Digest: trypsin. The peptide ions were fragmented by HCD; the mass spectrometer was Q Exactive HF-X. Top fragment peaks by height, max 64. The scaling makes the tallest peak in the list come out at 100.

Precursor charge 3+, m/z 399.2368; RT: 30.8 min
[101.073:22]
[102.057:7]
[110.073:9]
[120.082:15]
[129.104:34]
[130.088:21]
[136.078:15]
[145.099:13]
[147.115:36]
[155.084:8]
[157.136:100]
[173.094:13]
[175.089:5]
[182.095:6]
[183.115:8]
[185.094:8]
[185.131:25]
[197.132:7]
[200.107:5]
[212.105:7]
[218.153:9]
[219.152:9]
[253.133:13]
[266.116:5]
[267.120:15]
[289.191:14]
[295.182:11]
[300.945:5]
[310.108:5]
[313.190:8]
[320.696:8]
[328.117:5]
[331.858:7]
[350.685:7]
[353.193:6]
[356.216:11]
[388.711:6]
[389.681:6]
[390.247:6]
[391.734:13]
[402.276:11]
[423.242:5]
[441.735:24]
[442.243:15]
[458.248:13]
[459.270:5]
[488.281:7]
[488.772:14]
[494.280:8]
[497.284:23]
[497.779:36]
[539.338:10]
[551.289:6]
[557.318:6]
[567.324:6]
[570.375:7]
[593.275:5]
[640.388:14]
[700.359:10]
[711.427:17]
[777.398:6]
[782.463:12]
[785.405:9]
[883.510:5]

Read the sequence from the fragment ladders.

In neutral form, the 3+ precursor at m/z 399.2368 has a mass of 1194.689 Da.

Start at 19.018 (water plus a proton) and follow the y series from the C-terminus:
y1 147.115: +128.097 = K
y2 218.153: +71.038 = A
y3 289.191: +71.038 = A
y4 402.276: +113.085 = L/I
y5 539.338: +137.062 = H
y6 640.388: +101.050 = T
y7 711.427: +71.039 = A
y8 782.463: +71.036 = A
y9 883.510: +101.047 = T
The whole peptide (MH+) lies 312.19 above the last y ion, matching perhaps R + R

Series: b; read from: N-terminus; start: a proton (1.007):
b2 185.131: +184.124 = a gap that may be A + L/I (this step gives no order)
b3 313.190: +128.059 = Q

Combined: [184.124 Da]QTAATHLAAK. These steps give only the mass of each gap. I and L are not distinguished.

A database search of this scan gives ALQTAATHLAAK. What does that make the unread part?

- AL: calculated 184.121, observed 184.124
Calculated mass 1194.672 Da; observed 1194.689 Da.

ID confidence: secure, 99%
Ions assigned:
m/z 101.07: immonium Q
m/z 110.07: immonium H
m/z 129.10: y1-H2O
m/z 130.09: y1-NH3
m/z 145.10: y3++
m/z 147.12: y1
m/z 155.08: int(TA-H2O)
m/z 157.14: a2
m/z 173.09: int(TA)
m/z 185.13: b2
m/z 218.15: y2
m/z 289.19: y3
m/z 295.18: b3-H2O
m/z 313.19: b3
m/z 320.70: y6++
m/z 356.22: y7++
m/z 388.71: b8-H2O++
m/z 391.73: y8++
m/z 402.28: y4
m/z 423.24: int(ATHL)
m/z 497.28: y10-H2O++
m/z 497.78: y10-NH3++
m/z 539.34: y5
m/z 640.39: y6
m/z 711.43: y7
m/z 777.40: b8-NH3
m/z 782.46: y8
m/z 883.51: y9